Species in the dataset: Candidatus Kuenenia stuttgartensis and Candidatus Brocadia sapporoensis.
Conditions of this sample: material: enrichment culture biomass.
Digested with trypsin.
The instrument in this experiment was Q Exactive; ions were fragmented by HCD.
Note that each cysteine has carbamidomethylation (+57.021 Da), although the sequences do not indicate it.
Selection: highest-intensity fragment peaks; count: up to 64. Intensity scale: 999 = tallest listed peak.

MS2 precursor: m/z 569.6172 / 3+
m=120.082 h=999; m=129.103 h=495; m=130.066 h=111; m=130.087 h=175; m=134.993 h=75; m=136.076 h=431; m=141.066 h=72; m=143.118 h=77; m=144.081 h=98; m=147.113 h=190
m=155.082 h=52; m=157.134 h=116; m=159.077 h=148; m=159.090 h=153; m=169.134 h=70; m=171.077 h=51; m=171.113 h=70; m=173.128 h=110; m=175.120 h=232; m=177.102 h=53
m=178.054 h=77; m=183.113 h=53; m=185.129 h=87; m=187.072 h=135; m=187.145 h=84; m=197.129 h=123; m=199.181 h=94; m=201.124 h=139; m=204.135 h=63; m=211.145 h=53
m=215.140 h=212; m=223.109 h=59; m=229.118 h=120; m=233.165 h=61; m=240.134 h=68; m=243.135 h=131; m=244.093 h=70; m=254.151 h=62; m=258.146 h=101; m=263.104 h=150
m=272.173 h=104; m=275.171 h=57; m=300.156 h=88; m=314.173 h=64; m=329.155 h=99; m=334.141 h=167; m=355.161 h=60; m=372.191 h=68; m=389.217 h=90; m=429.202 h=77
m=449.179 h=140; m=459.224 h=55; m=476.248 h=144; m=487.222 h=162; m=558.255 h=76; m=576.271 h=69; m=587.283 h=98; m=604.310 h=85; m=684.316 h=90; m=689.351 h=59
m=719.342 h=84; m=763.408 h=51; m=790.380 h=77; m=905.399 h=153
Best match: ELFDALIDADQSNQK
Assignment confidence: very strong
Mods: none | Intensity explained: 48% | Cleavages seen: 11 of 14 | From protein: Pyruvate:ferredoxin (Flavodoxin) oxidoreductase (nifJ, Q1Q552) | Order taken from the database: E1-L2, F3-A5
Peak labels: 147.113 y1, 275.171 y2, 389.217 y3, 476.248 y4, 604.310 y5, 719.342 y6, 790.380 y7, 905.399 y8, 243.135 b2, 576.271 b5, 689.351 b6, 129.103 y1-H2O, 130.087 y1-NH3, 258.146 y2-NH3, 459.224 y4-NH3, 587.283 y5-NH3, 372.191 b3-H2O, 487.222 b4-H2O, 558.255 b5-H2O, 215.140 a2, 300.156 int DAL, 334.141 int FDA, 120.082 Imm-F